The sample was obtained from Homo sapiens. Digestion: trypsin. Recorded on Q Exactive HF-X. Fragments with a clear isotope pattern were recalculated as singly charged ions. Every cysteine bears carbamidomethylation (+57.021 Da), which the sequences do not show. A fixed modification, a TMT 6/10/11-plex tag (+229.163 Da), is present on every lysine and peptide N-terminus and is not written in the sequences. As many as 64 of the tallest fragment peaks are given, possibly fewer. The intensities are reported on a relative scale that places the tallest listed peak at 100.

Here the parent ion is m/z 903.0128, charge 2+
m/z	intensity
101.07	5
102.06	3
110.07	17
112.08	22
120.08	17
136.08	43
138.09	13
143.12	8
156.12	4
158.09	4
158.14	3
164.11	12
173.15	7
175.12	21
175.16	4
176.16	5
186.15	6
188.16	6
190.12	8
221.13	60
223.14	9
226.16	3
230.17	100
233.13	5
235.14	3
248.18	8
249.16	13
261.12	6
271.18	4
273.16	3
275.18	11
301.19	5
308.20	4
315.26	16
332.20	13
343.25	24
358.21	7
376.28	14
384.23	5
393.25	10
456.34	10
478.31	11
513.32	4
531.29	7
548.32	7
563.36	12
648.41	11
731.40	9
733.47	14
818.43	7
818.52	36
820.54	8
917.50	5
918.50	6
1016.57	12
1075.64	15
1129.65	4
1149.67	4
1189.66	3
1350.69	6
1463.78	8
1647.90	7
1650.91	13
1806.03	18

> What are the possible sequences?
LLCDSVVLQPYLR 99%

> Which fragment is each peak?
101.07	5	immonium Q
102.06	3	unassigned
110.07	17	unassigned
112.08	22	unassigned
120.08	17	unassigned
136.08	43	immonium Y
138.09	13	unassigned
143.12	8	unassigned
156.12	4	unassigned
158.09	4	y1-NH3
158.14	3	unassigned
164.11	12	unassigned
173.15	7	unassigned
175.12	21	y1
175.16	4	unassigned
176.16	5	unassigned
186.15	6	unassigned
188.16	6	unassigned
190.12	8	unassigned
221.13	60	unassigned
223.14	9	unassigned
226.16	3	unassigned
230.17	100	intact tag
233.13	5	unassigned
235.14	3	unassigned
248.18	8	unassigned
249.16	13	unassigned
261.12	6	unassigned
271.18	4	y2-NH3
273.16	3	unassigned
275.18	11	unassigned
301.19	5	unassigned
308.20	4	unassigned
315.26	16	a1
332.20	13	unassigned
343.25	24	b1
358.21	7	unassigned
376.28	14	unassigned
384.23	5	unassigned
393.25	10	unassigned
456.34	10	b2
478.31	11	unassigned
513.32	4	unassigned
531.29	7	y4-NH3
548.32	7	y4
563.36	12	unassigned
648.41	11	unassigned
731.40	9	b4
733.47	14	unassigned
818.43	7	b5
818.52	36	unassigned
820.54	8	unassigned
917.50	5	b6
918.50	6	unassigned
1016.57	12	b7
1075.64	15	unassigned
1129.65	4	b8
1149.67	4	unassigned
1189.66	3	y10
1350.69	6	unassigned
1463.78	8	unassigned
1647.90	7	unassigned
1650.91	13	unassigned
1806.03	18	unassigned

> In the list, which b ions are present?
b1, b2, b4, b5, b6, b7 and b8.